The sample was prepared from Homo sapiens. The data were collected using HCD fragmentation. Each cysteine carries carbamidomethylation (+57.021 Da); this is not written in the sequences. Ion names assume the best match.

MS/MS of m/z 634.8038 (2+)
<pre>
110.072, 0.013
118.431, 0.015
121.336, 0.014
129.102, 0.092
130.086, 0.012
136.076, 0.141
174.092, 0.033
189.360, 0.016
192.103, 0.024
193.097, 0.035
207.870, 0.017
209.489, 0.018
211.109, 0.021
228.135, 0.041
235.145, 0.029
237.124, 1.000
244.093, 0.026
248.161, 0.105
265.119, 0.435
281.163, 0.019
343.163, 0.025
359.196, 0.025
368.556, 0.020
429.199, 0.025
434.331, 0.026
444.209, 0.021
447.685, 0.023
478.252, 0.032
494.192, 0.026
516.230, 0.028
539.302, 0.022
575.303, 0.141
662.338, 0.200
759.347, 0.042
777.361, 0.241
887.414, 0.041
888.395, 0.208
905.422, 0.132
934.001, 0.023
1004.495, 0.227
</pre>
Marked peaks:
248.161: y2
478.252: y4
575.303: y5
662.338: y6
777.361: y7
905.422: y8
1004.495: y9
265.119: b2
129.102: y1-H2O
130.086: y1-NH3
359.196: y3-H2O
759.347: y7-H2O
887.414: y8-H2O
888.395: y8-NH3
444.209: y8-H2O^2
237.124: a2
228.135: internal VQ
244.093: internal QD
343.163: internal VQD
429.199: internal PTET
136.076: immonium Y
Sequences that fit:
- TYVQDSPTETK (prob. 99%)
Calculated mass: 1267.5932 Da | Precursor error: -0.1 ppm | Backbone bonds with an ion: 7 of 10 | Protein: Gamma-aminobutyric acid receptor subunit alpha-3 (GABRA3, P34903) | Precursor neutral mass: 1267.593 Da